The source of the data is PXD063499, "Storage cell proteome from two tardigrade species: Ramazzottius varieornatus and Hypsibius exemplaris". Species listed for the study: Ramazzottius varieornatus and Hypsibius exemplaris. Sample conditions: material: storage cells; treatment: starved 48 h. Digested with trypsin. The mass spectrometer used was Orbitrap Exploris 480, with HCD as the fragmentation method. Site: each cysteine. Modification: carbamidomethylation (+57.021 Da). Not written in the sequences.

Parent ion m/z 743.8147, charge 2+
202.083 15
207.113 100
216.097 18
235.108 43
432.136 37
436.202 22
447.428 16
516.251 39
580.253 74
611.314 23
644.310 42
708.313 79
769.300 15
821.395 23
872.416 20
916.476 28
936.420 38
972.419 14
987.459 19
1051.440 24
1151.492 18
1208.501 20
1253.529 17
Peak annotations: a2 207.113; y7 708.313; y6 580.253; b2 235.108; y7-CH4SO 644.310; y6-CH4SO 516.251; y9 936.420; SNDD internal 432.136; b10 1051.440; y8 821.395; y4 436.202; y10-CH4SO 987.459; SN internal 202.083
Match: SFSNDDIQGSGM[+15.9949]GR
Reliability: fairly confident
PTMs: oxidation on M12
Formula: C58H91N19O25S
Monoisotopic mass: 1485.6154 Da
Precursor mass error: -0.4 ppm
Share of listed intensity explained: 75%
Backbone bonds with an ion: 6 of 13
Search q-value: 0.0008
Measured neutral mass: 1485.615 Da
Peptide ends: one end was not made by the enzyme
Order not fixed by the main ion series: S1-F2, S3-D5, G9-S10, G11-R14